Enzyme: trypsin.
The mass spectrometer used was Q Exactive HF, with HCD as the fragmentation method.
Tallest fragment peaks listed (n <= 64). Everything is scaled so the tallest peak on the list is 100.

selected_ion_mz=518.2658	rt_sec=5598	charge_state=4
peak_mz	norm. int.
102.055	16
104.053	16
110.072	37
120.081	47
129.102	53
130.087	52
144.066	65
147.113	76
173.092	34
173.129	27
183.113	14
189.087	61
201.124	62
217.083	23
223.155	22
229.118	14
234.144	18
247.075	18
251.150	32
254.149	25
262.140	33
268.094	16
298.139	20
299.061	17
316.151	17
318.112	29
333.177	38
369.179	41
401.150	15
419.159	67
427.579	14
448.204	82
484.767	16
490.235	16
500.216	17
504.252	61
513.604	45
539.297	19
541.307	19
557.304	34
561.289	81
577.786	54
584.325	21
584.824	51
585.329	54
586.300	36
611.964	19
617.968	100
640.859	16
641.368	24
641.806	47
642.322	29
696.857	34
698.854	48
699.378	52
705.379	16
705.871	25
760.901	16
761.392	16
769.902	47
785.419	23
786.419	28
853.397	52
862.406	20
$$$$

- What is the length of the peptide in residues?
  Peptide length = 17 residues.

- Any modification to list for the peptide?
  No, none.

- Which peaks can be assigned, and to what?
  147.113 y1+ | 262.140 y2+ | 333.177 y3+ | 448.204 y4+ | 561.289 y5+ | 251.150 b2+ | 504.252 b8++ | 577.786 b9++ | 129.102 y1-H2O+ | 130.087 y1-NH3+ | 316.151 y3-NH3+ | 223.155 a2+ | 102.055 imm E | 110.072 imm H | 120.081 imm F

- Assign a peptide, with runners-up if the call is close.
  - HLEIFHTEFQNLLDADK - 99%

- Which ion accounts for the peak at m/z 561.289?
  At m/z 561.289: y5+, corresponding to the last 5 residues (LDADK), charge 1+.

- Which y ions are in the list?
  y1, y2, y3, y4 and y5.

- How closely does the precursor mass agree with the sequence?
  +5.9 ppm, based on a calculated m/z of 518.2627.

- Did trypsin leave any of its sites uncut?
  It has none.